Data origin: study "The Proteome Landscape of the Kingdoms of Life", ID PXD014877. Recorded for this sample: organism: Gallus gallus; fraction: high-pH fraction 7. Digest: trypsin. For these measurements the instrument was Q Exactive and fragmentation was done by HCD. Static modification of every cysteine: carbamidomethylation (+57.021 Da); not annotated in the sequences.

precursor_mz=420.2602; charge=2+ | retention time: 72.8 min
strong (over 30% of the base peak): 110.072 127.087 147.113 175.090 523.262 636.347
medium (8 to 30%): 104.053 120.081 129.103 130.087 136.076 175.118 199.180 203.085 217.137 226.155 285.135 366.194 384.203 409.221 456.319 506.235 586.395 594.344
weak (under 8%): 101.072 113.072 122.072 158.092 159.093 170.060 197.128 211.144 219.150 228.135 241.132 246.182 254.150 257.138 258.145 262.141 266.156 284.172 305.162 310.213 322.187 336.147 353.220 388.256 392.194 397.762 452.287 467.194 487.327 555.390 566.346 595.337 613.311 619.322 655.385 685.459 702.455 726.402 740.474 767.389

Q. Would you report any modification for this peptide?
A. No, none to report.

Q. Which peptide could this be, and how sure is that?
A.
1. HFVPLVK | 99%

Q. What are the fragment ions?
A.
| m/z | ion |
|---|---|
| 110.072 | imm H |
| 120.081 | imm F |
| 129.103 | y1-H2O |
| 130.087 | y1-NH3 |
| 147.113 | y1 |
| 241.132 | b4^2 |
| 246.182 | y2 |
| 257.138 | a2 |
| 285.135 | b2 |
| 310.213 | VPL internal |
| 366.194 | b3-H2O |
| 384.203 | b3 |
| 456.319 | y4 |
| 555.390 | y5 |
| 566.346 | a5 |
| 594.344 | b5 |
| 702.455 | y6 |